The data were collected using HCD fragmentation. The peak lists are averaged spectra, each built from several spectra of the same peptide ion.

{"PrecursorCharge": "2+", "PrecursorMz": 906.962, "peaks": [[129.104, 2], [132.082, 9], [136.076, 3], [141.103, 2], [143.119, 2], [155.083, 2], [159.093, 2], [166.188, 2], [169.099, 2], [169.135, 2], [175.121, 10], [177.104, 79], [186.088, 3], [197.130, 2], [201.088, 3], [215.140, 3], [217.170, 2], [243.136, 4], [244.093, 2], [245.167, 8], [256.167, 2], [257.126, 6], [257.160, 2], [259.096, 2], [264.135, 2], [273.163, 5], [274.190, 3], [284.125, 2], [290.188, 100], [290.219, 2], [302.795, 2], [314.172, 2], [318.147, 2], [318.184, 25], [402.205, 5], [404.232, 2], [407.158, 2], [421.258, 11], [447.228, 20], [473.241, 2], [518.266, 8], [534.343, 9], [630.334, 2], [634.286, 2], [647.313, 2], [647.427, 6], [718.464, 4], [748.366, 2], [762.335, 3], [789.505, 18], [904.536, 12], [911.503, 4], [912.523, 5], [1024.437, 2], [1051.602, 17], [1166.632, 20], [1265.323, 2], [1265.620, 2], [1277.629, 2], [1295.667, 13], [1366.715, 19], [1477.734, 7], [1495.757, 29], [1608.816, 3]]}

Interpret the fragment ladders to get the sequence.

From precursor m/z 906.962 and charge 2+, the neutral mass comes to 1811.909 Da.

For the y series, read from the C-terminus and start from water plus a proton (19.018):
y1 175.121: +156.103 = R
y2 274.190: +99.069 = V
y3 421.258: +147.068 = F
y4 534.343: +113.085 = L/I
y5 647.427: +113.084 = L/I
y6 718.464: +71.037 = A
y7 789.505: +71.041 = A
y8 904.536: +115.031 = D
y9 1051.602: +147.066 = F
y10 1166.632: +115.030 = D
y11 1295.667: +129.035 = E
y12 1366.715: +71.048 = A
y13 1495.757: +129.042 = E
The gap from the last y ion to the whole peptide (MH+) is 317.16, which corresponds to a gap, left open

b ladder as read from the N-terminus, with a proton (1.007) as the base:
b(n) 318.184: +317.177 = a gap, left open
b(n) 447.228: +129.044 = E
b(n) 518.266: +71.038 = A
b(n) 647.313: +129.047 = E
b(n) 762.335: +115.022 = D
b(n) 1024.437: +262.102 = perhaps D + F (order unknown)

The steps fix [317.177]EAEDFDAALLFVR, where a mass stands for residues that they leave open. Read L as L or I.

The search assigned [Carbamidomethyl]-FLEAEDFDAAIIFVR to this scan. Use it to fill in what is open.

Gap 317.177 -> [Carbamidomethyl]-FL (317.174)
Its calculated mass is 1811.909 Da, and the precursor gives 1811.909.

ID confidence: firm
Labelled peaks:
a2	290.19
a1	177.10
y13	1495.76
b2	318.18
b3	447.23
y10	1166.63
y12	1366.72
y7	789.51
y9	1051.60
y11	1295.67
y8	904.54
y3	421.26
y1	175.12
y4	534.34
b4	518.27
y13-H2O	1477.73
y5	647.43
y6	718.46
internal-LE	243.14
b6	762.34
internal-EA	201.09
internal-LE-CO	215.14
y2	274.19
y3-NH3	404.23
b5	647.31
internal-AAI	256.17
internal-LEA	314.17
y2-NH3	257.16
b8	1024.44